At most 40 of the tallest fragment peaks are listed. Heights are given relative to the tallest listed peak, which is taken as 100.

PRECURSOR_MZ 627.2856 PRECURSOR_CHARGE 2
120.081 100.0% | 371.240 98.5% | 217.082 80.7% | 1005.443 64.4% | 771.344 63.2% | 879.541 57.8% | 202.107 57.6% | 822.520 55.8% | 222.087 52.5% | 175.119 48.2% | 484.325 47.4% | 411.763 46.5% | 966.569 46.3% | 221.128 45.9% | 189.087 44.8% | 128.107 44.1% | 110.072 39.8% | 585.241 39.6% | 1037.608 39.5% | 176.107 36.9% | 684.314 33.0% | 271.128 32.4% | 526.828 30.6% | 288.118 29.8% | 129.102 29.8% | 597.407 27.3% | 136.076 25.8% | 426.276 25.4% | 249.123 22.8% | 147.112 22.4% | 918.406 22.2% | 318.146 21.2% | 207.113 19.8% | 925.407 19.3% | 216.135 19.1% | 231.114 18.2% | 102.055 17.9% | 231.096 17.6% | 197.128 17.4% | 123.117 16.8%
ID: FTSFSVYC[Carbamidomethyl]SR (99%)
Mods: carbamidomethylation on C8 | Elemental formula: C56H80N14O17S | Calculated mass: 1252.5547 Da | Precursor error: +1.6 ppm | Intensity explained: 32% | Backbone bonds with an ion: 6 of 9 | From protein: DNA (cytosine-5)-methyltransferase 1 (Dnmt1, P13864) | Residues: 413-422 | Protein's organism: Mus musculus | Order not shown by the fragments: F1-T2, Y7-S9
Peak assignments:
- imm. F, 120.081
- y_8, 1005.443
- y_6, 771.344
- y_1, 175.119
- a_2, 221.128
- y_4, 585.241
- y_5, 684.314
- imm. Y, 136.076
- b_2, 249.123
- y_7, 918.406
- b_3-H2O, 318.146
- b_2-H2O, 231.114
Apparently also in the isolation window: SEASGPQLLPVR [z=2] - b_2 217.082, b_3 288.118, y_3 371.240, y_4 484.325, y_5 597.407, y_7 822.520, y_8 879.541, y_9 966.569, y_10 1037.608

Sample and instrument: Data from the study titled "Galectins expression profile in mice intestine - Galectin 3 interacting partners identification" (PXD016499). This sample is of Mus musculus origin. The sample: strain: C57BL/6; material: jejunum enterocytes. Proteolysis was carried out with trypsin. Acquired with HCD fragmentation.